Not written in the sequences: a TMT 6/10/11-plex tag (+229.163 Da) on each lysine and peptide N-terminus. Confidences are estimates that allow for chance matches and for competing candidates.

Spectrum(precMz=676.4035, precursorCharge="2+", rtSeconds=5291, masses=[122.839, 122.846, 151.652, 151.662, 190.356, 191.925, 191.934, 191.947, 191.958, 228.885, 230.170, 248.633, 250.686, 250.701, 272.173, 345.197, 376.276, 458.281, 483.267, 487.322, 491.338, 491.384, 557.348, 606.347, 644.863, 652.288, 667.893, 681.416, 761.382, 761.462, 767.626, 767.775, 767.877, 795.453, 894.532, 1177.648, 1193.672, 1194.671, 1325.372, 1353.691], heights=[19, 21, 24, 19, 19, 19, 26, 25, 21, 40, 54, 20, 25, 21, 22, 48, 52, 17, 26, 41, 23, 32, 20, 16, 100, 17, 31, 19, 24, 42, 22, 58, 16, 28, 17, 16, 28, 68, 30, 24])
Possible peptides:
1) DIVNGTFK [99%]
Chemical formula: C56[13C]8H104N12[15N]2O17
Calculated mass: 1350.7913 Da
Precursor error: +0.9 ppm
Stretches of unproven order: G5-F7
Fragment annotation: 376.276 y1+ | 681.416 y4+ | 795.453 y5+ | 894.532 y6+ | 345.197 b1+ | 458.281 b2+ | 557.348 b3+ | 667.893 parent-NH3++ | 230.170 cleaved tag

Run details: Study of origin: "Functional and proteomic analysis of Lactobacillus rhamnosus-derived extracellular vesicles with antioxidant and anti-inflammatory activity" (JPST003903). Sampled organism(s): Lacticaseibacillus rhamnosus. Sample conditions: strain: BS-Pro-8 (KCTC 15876BP); material: bacterial vesicles (extracellular vesicles and cell-derived vesicles, pooled); method: TMT 6-plex, nano-LC C18, Orbitrap Exploris 480; tmt channels: extracellular vesicles and cell-derived vesicles. Digestion was done with trypsin. Fragmentation mode: HCD.